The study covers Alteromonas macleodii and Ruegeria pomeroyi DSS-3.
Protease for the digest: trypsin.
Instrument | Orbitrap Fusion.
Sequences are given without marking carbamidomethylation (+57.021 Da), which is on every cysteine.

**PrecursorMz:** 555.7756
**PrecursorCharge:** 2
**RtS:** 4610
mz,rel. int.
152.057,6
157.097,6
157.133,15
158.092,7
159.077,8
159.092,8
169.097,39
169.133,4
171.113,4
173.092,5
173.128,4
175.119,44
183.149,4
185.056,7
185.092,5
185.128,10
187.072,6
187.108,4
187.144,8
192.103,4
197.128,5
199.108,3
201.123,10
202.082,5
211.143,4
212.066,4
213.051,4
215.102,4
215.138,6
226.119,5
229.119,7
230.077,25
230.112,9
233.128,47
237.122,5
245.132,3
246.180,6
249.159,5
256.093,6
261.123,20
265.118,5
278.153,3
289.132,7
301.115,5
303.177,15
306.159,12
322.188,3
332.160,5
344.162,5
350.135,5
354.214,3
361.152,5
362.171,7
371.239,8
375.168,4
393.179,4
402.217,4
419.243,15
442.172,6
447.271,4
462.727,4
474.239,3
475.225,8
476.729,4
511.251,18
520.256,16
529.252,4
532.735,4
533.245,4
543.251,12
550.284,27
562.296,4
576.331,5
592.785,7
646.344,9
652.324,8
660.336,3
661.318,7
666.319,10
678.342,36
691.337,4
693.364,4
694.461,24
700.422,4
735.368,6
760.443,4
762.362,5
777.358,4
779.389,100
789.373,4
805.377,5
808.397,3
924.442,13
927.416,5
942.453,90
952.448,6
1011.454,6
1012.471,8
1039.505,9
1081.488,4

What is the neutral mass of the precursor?
1109.537 Da, calculated as (m/z − 1.00728) × 2.

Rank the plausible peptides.
APYTQMLMR
Certainty: 0.99

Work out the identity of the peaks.
m/z 158.09: y1-17
m/z 169.10: b2
m/z 175.12: y1
m/z 230.11: internal TQ
m/z 233.13: internal PY-28
m/z 237.12: internal YT-28
m/z 245.13: internal ML
m/z 261.12: internal PY
m/z 265.12: internal YT
m/z 289.13: y2-17
m/z 306.16: y2
m/z 332.16: b3
m/z 344.16: internal PYT-18
m/z 361.15: internal TQM
m/z 362.17: internal PYT
m/z 375.17: internal YTQ-18
m/z 393.18: internal YTQ
m/z 402.22: y3-17
m/z 419.24: y3
m/z 462.73: y7-18^2+
m/z 474.24: internal TQML
m/z 511.25: y8-18^2+
m/z 520.26: y8^2+
m/z 543.25: b5-18
m/z 550.28: y4
m/z 661.32: y5-17
m/z 678.34: y5
m/z 762.36: y6-17
m/z 779.39: y6
m/z 924.44: y7-18
m/z 942.45: y7
m/z 1039.51: y8

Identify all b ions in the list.
b2 and b3.

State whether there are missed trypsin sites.
No, none.

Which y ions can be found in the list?
y1, y2, y3, y4, y5, y6, y7 and y8.

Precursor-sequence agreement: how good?
Calc. m/z 555.7754, error +0.4 ppm.